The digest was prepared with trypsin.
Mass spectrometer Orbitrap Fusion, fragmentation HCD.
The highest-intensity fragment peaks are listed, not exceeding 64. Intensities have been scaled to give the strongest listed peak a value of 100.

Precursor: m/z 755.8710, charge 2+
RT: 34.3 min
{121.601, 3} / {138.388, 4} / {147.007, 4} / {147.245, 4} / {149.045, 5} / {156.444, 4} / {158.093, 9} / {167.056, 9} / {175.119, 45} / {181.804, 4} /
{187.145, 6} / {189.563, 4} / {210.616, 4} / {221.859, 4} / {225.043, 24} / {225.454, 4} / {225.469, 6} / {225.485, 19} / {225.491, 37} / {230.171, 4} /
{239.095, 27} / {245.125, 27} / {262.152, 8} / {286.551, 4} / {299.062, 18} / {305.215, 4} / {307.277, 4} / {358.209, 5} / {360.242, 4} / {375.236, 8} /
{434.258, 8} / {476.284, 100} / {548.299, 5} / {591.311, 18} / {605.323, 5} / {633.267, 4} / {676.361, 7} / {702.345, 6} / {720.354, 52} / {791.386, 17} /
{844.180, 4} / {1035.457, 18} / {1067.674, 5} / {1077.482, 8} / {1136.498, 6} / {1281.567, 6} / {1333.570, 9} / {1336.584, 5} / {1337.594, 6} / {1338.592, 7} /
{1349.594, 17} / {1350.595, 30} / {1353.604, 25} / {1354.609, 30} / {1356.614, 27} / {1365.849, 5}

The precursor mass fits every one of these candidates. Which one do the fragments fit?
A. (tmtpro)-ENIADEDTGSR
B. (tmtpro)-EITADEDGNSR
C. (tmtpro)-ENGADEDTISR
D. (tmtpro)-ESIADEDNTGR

C
Number of matched b and y ions: 5 for A, 4 for B, 14 for C and 3 for D.

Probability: 0.99
Labelled peaks:
- y1, 175.119
- y2, 262.152
- y3, 375.236
- y4, 476.284
- y5, 591.311
- y6, 720.354
- y10, 1077.482
- b1, 434.258
- b2, 548.299
- b3, 605.323
- b4, 676.361
- b5, 791.386
- b7, 1035.457
- b8, 1136.498
- y1-NH3, 158.093
- y2-NH3, 245.125
- y3-NH3, 358.209
- y6-H2O, 702.345
- tag ion, 305.215